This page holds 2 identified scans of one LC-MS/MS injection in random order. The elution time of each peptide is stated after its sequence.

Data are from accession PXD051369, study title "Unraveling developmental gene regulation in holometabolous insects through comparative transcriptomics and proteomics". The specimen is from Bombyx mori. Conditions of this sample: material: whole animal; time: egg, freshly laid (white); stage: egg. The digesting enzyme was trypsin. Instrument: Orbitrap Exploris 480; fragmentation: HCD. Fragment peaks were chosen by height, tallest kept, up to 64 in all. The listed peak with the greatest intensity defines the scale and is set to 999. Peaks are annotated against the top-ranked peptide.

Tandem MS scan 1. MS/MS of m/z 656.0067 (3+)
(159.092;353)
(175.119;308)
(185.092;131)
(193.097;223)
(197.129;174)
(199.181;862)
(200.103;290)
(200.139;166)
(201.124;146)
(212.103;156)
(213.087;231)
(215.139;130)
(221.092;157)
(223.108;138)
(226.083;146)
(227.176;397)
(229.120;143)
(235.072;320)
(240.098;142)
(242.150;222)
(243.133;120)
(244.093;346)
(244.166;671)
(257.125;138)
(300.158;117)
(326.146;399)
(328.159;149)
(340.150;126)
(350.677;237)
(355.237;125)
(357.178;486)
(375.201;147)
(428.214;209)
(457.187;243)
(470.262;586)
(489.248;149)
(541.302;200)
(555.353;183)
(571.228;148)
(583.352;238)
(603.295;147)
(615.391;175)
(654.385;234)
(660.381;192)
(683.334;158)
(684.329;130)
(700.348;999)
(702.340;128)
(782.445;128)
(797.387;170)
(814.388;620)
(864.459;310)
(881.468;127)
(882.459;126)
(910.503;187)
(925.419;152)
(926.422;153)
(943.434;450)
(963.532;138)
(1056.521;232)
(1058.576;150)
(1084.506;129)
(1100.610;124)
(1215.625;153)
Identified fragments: 244.166 is y2+ +PK; 489.248 is y4+ +NM; 603.295 is y5+ +N; 700.348 is y6+ +P; 350.677 is y6++; 814.388 is y7+ +N; 943.434 is y8+ +Q(+0.98); 1056.521 is y9+ +L; 227.176 is b2+ +IL; 355.237 is b3+ +Q; 470.262 is b4+ +D; 583.352 is b5+ +I; 654.385 is b6+ +A; 782.445 is b7+ +Q; 910.503 is b8+ +Q; 797.387 is y14-H2O++; 199.181 is a2+; 555.353 is a5+; 200.103 is internal-AQ; 201.124 is internal-DI-CO; 212.103 is internal-NP; 215.139 is internal-LQ(+0.98)-CO; 229.120 is internal-DI; 242.150 is internal-LQ; 243.133 is internal-LQ(+0.98); 244.093 is internal-QD; 257.125 is internal-QQ; 300.158 is internal-DIA; 326.146 is internal-NPN; 357.178 is internal-LQD; 428.214 is internal-QDIA; 457.187 is internal-PNNM
Shortlist:
1. ILQDIAQQLQ(+0.98)NPNNMPK | 0.90
2. ILQDIAQQLQN(+0.98)PNNMPK | 0.10
RT: 93.7 min

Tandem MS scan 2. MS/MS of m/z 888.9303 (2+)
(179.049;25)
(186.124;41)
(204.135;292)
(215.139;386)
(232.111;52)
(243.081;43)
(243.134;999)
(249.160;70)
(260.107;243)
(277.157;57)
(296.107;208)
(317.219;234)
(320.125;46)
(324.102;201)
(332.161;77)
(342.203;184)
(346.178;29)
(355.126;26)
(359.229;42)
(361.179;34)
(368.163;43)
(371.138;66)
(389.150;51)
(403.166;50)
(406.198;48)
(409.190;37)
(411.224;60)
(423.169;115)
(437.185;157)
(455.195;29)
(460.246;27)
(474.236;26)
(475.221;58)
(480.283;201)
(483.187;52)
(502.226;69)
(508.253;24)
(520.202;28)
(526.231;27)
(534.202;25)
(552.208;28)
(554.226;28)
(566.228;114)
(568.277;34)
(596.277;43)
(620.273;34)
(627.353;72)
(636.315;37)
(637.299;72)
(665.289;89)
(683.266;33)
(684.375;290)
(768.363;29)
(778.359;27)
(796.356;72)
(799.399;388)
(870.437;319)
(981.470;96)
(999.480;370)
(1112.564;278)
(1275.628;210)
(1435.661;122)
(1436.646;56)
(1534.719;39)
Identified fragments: 204.135 is y2+ +GK; 317.219 is y3+ +L; 480.283 is y4+ +Y; 627.353 is y5+ +F; 684.375 is y6+ +G; 799.399 is y7+ +N(+0.98); 870.437 is y8+ +A; 999.480 is y9+ +E; 1112.564 is y10+ +I; 1275.628 is y11+ +Y; 1435.661 is y12+ +C(+57.02); 1534.719 is y13+ +V; 243.134 is b2+ +LE; 342.203 is b3+ +V; 186.124 is y2-H2O+; 981.470 is y9-H2O+; 215.139 is a2+; 232.111 is internal-VC(+57.02)-CO; 249.160 is internal-YI-CO; 260.107 is internal-VC(+57.02); 277.157 is internal-YI; 296.107 is internal-C(+57.02)Y-CO; 320.125 is internal-N(+0.98)GF; 324.102 is internal-C(+57.02)Y; 368.163 is internal-GFY; 371.138 is internal-EVC(+57.02)-H2O; 389.150 is internal-EVC(+57.02); 406.198 is internal-YIE; 423.169 is internal-VC(+57.02)Y; 437.185 is internal-C(+57.02)YI; 483.187 is internal-N(+0.98)GFY; 566.228 is internal-C(+57.02)YIE
Shortlist:
1. LEVC(+57.02)YIEAN(+0.98)GFYLGK | 0.99
RT: 102.0 min